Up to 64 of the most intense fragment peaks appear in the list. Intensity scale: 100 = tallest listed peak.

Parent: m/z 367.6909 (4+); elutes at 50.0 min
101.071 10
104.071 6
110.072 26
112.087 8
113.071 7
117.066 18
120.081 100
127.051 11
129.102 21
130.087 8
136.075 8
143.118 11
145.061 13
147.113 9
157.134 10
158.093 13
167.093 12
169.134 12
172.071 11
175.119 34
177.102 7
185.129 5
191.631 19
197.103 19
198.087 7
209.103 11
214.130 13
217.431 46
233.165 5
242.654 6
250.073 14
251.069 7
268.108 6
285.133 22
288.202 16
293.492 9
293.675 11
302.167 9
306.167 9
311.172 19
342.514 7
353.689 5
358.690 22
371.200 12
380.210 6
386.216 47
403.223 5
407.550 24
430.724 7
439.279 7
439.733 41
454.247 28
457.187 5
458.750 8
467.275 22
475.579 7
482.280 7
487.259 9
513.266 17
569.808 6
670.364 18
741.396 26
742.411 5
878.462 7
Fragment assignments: 110.07 = imm. H | 112.09 = imm. R-NH3 | 117.07 = a2 | 120.08 = imm. F | 127.05 = b2-H2O | 145.06 = b2 | 158.09 = y1-NH3 | 175.12 = y1 | 293.49 = y7^3+ | 342.51 = y8^3+ | 371.20 = y6^2+ | 380.21 = y9^3+ | 430.72 = y7-H2O^2+ | 439.73 = y7^2+ | 482.28 = y3 | 513.27 = y8^2+ | 569.81 = y9^2+ | 670.36 = y5 | 741.40 = y6 | 878.46 = y7
Proposed peptides: {"SGNALFHASTLH[+57.0215]R": "70%", "none of these": "30%"}

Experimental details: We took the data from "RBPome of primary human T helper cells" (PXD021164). Material from Homo sapiens was analysed. UV crosslinking, oligo-dT capture, RNase A elution, acetone precipitation, urea denaturation, reduction/alkylation, Lys-C/trypsin digestion, C18 StageTip; EASY-nLC 1000, 50 cm C18 column, 100-min gradient, Q Exactive HF-X, DDA top 12 HCD, positive mode. The sample: material: CD4+ T helper cells (TH0 culture); treatment: UV crosslinking; extract: oligo-dT RNA interactome capture eluate, RNase treated. Proteolytic enzyme: trypsin. These are HCD spectra.